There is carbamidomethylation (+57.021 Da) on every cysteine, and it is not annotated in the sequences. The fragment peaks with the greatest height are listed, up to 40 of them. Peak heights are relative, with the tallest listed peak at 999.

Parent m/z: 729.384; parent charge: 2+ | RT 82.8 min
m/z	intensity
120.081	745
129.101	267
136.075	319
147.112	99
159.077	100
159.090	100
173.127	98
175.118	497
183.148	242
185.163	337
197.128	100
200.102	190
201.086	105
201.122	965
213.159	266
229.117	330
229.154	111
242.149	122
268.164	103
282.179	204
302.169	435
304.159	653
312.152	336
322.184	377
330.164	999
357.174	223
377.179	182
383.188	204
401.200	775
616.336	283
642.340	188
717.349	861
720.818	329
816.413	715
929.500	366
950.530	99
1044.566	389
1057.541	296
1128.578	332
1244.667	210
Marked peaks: 175.118 -> y1 | 185.163 -> int(LV-CO) | 200.102 -> int(AQ) | 201.122 -> int(LD-CO) | 213.159 -> int(LV) | 229.117 -> int(LD) | 242.149 -> int(QL) | 302.169 -> a3 | 304.159 -> y2 | 312.152 -> b3-H2O | 330.164 -> b3 | 357.174 -> int(QLD) | 383.188 -> b4-H2O | 401.200 -> b4 | 642.340 -> b6 | 717.349 -> y6 | 816.413 -> y7 | 929.500 -> y8
Sequence: (fo)-STIAQLVGQLDER
Confidence: low, 55%
Next best: S(fo)TIAQLVGQLDER - very low, 15%; ST(fo)IAQLVGQLDER - very low, 10%
Neutral mass: 1456.753 Da

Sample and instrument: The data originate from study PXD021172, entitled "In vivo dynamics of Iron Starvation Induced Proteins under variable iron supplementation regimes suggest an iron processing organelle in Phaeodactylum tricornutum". The material is from Phaeodactylum tricornutum. Experimental condition: material: cells. Proteins were proteolysed with trypsin. MS/MS acquired on Q Exactive Plus.